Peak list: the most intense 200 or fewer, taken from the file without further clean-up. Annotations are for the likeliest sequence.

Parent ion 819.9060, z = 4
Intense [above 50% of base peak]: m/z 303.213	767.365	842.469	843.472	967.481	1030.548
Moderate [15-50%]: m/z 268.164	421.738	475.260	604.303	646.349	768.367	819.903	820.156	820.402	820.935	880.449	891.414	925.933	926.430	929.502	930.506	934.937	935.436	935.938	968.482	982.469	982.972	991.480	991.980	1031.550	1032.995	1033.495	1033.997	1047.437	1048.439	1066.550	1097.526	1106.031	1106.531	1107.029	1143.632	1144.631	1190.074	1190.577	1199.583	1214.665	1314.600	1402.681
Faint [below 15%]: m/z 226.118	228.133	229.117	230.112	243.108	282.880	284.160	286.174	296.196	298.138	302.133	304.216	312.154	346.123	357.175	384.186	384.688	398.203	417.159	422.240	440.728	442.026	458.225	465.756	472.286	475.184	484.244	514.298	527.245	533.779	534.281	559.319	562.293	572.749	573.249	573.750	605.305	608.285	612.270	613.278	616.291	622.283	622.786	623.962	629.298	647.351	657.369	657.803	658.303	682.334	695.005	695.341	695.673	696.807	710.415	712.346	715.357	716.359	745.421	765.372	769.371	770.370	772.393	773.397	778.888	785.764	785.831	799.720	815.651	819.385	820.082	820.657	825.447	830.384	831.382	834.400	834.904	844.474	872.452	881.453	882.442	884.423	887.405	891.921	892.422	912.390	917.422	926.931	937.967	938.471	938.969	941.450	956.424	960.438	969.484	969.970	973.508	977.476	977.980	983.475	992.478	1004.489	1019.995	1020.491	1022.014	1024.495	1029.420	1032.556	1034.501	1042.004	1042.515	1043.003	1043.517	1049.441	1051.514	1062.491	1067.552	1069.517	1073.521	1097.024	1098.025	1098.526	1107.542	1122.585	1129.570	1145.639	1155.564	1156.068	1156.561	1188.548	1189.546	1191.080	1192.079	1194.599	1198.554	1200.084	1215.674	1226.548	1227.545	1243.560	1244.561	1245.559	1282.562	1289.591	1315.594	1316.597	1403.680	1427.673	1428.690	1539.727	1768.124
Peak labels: 303.213 [y2 +KR]; 475.260 [y4 +GD]; 604.303 [y5 +E]; 767.365 [y6 +Y]; 384.186 [y6++]; 880.449 [y7 +I]; 440.728 [y7++]; 967.481 [y8 +S]; 484.244 [y8++]; 1066.550 [y9 +V]; 533.779 [y9++]; 1194.599 [y10 +Q]; 937.967 [y16++]; 960.438 [b9]; 1073.521 [b10 +L]; 1188.548 [b11 +D]; 1289.591 [b12 +T]; 1402.681 [b13 +L]; 1539.727 [b14 +H]; 770.370 [b14++]; 834.400 [b15++ +Q]; 891.414 [b16++ +N]; 934.937 [b17++ +S]; 991.480 [b18++ +I]; 1042.004 [b19++ +T]; 695.005 [b19+++]; 1106.031 [b20++ +Q]; 1155.564 [b21++ +V]; 799.720 [b22+++ +S]; 925.933 [b17-H2O++]; 982.469 [b18-H2O++]; 982.972 [b18-NH3++]; 1032.995 [b19-H2O++]; 1097.024 [b20-H2O++]; 1097.526 [b20-NH3++]; 1190.074 [b22-H2O++]; 815.651 [p-NH3++++]; 819.903 [p++++]; 228.133 [int QV]; 229.117 [int LD]; 230.112 [int TQ]; 243.108 [int QN]; 268.164 [int TAL-H2O]; 286.174 [int TAL]; 346.123 [int TED]; 304.216 [y2 13C]; 384.688 [y6++ 13C]; 534.281 [y9++ 13C]; 605.305 [y5 13C]; 695.341 [b19+++ 13C]; 695.673 [b19+++ 13C2]; 768.367 [y6 13C]; 769.371 [y6 13C2]; 820.156 [p++++ 13C]; 820.402 [p++++ 13C2]; 820.657 [p++++ 13C3]; 834.904 [b15++ 13C]; 881.453 [y7 13C]; 891.921 [b16++ 13C]; 892.422 [b16++ 13C2]; 926.430 [b17-H2O++ 13C]; 926.931 [b17-H2O++ 13C2]; 935.436 [b17++ 13C]; 935.938 [b17++ 13C2]; 938.471 [y16++ 13C]; 938.969 [y16++ 13C2]; 968.482 [y8 13C]; 969.484 [y8 13C2]; 983.475 [b18-NH3++ 13C]; 991.980 [b18++ 13C]; 992.478 [b18++ 13C2]; 1033.495 [b19-H2O++ 13C]; 1033.997 [b19-H2O++ 13C2]; 1034.501 [b19-H2O++ 13C3]; 1042.515 [b19++ 13C]; 1067.552 [y9 13C]; 1098.025 [b20-NH3++ 13C]; 1098.526 [b20-NH3++ 13C2]; 1106.531 [b20++ 13C]; 1107.029 [b20++ 13C2]; 1156.068 [b21++ 13C]; 1156.561 [b21++ 13C2]; 1189.546 [b11 13C]; 1190.577 [b22-H2O++ 13C]; 1191.080 [b22-H2O++ 13C2]; 1403.680 [b13 13C]
Peptide: ATTEDRNTALDTLHQNSITQVSIYEGDKR, near certain
Molecular formula: C136H222N42O52
Backbone bonds with an ion: 18 of 28
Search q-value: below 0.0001
Observed mass: 3275.595 Da

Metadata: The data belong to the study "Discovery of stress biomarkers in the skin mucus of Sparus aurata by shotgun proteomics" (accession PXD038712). The sample is from Sparus aurata. Experimental condition: material: skin mucus; treatment: hypoxia. Peptides were generated by digestion with trypsin. MS used: Q Exactive.